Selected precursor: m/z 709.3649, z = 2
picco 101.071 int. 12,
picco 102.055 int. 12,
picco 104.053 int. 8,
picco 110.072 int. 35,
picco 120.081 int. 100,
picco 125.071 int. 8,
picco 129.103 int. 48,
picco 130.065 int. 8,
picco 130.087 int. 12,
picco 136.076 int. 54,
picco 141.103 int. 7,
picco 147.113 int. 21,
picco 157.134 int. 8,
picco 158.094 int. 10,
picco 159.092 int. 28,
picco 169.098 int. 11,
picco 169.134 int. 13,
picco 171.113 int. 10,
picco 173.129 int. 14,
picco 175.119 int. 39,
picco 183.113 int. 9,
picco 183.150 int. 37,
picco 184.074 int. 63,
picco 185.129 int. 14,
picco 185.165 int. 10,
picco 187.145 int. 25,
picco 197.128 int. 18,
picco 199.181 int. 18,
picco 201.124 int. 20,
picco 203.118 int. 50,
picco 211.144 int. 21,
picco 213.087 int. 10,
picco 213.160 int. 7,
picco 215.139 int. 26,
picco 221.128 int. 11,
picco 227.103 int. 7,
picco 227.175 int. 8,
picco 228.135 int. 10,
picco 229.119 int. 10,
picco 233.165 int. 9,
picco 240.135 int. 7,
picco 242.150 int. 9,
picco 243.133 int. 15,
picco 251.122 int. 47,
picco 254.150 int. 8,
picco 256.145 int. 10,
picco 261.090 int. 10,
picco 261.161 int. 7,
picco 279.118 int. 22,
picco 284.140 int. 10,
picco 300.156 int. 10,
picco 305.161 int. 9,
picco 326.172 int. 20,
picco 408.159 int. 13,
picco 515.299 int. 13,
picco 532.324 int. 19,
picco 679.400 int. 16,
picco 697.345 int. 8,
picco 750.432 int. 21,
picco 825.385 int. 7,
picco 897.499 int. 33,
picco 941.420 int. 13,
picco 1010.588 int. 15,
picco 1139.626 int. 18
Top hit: FMELFAFPLFR (prob. 0.90)
Formula: C72H100N14O14S; Calculated mass: 1416.7264 Da; Mass error: -7.9 ppm; Protein: Phosphodiesterase (acon-2, U9W570); Protein positions: 564-574; Observed mass: 1416.715 Da; Residues whose order the peaks leave open: F1-M2, P8-F10
Peak labels: imm E = 102.055, imm M = 104.053, imm F = 120.081, y1-NH3+ = 158.094, y1+ = 175.119, a2+ = 251.122, b2+ = 279.118, y2-NH3+ = 305.161, b3+ = 408.159, y4-NH3+ = 515.299, y4+ = 532.324, y5+ = 679.400, y6+ = 750.432, y7+ = 897.499, y8+ = 1010.588, y9+ = 1139.626

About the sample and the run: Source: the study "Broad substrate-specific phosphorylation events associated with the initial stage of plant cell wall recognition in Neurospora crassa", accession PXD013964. Origin (species): Neurospora crassa. Experimental condition: strain: FGSC 2489; genotype: wild type; medium: Vogel's salts, pre-grown on 2% sucrose; treatment: D-galacturonic acid + L-rhamnose; dose: 1 mM each; time: 2 minute. Peptides were generated by digestion with trypsin. Which instrument? Q Exactive.